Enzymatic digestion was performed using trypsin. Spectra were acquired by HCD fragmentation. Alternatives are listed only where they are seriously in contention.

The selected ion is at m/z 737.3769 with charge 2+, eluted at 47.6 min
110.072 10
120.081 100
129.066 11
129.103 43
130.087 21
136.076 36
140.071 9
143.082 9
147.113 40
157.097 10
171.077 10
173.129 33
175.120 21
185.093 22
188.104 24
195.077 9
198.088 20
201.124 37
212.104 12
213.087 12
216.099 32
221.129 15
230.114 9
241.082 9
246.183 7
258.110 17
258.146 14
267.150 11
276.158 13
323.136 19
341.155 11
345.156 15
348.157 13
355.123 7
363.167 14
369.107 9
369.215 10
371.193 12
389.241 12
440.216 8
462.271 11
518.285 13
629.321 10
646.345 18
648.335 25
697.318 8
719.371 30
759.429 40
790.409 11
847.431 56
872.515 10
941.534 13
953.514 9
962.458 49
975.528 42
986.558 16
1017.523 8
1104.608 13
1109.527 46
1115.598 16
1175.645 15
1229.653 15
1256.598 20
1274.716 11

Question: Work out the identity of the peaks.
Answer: 147.113 -> y1 +K, 276.158 -> y2 +E, 389.241 -> y3 +I, 518.285 -> y4 +E, 646.345 -> y5 +Q, 759.429 -> y6 +L, 872.515 -> y7 +I, 986.558 -> y8 +N, 1115.598 -> y9 +E, 129.103 -> y1-H2O, 130.087 -> y1-NH3, 258.146 -> y2-H2O, 629.321 -> y5-NH3, 213.087 -> b2-H2O, 697.318 -> b6-H2O

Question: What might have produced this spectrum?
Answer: ETQENILQEIEK
Assignment confidence: secure, 99%
Probable co-eluting peptide: NTFFDGAAGELSSR [z=2] - 175.120 -> y1, 216.099 -> b2, 363.167 -> b3, 462.271 -> y4, 648.335 -> y6, 719.371 -> y7, 790.409 -> y8, 847.431 -> y9, 962.458 -> y10, 1109.527 -> y11, 1256.598 -> y12